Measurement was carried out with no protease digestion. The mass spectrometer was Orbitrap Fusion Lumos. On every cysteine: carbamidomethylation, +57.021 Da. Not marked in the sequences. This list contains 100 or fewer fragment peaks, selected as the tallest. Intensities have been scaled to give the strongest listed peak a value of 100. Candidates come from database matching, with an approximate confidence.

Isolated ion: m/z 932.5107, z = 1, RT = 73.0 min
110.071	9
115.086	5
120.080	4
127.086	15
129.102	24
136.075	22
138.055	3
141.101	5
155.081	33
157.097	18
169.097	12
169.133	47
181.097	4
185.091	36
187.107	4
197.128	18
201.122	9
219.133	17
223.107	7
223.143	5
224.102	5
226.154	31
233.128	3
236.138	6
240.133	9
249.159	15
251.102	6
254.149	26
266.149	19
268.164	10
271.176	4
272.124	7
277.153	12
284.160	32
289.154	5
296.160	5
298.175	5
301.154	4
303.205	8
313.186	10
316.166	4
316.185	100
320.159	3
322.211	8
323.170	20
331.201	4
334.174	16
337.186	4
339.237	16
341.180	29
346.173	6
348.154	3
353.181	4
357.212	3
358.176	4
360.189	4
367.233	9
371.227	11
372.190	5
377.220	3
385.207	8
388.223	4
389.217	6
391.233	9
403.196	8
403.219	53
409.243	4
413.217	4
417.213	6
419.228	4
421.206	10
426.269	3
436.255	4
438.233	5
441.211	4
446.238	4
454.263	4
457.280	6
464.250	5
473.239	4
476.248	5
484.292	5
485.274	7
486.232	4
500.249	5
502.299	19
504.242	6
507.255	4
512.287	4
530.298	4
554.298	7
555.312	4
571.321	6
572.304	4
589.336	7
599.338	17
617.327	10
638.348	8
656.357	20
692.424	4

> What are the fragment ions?
136.075: Imm-Y; 201.122: y2-H2O; 219.133: y2; 249.159: a2; 254.149: GPV internal; 266.149: PVS-H2O internal; 268.164: LGP internal; 272.124: SPS internal; 277.153: b2; 284.160: PVS internal; 298.175: y3-H2O; 316.185: y3; 334.174: b3; 341.180: GPVS internal; 367.233: LGPV internal; 385.207: y4-H2O; 403.219: y4; 413.217: b4-H2O; 502.299: a5; 512.287: b5-H2O; 530.298: b5; 589.336: a6; 599.338: y6; 617.327: b6; 638.348: y7-H2O; 656.357: y7

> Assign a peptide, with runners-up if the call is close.
#1 YLGPVSPSL 99%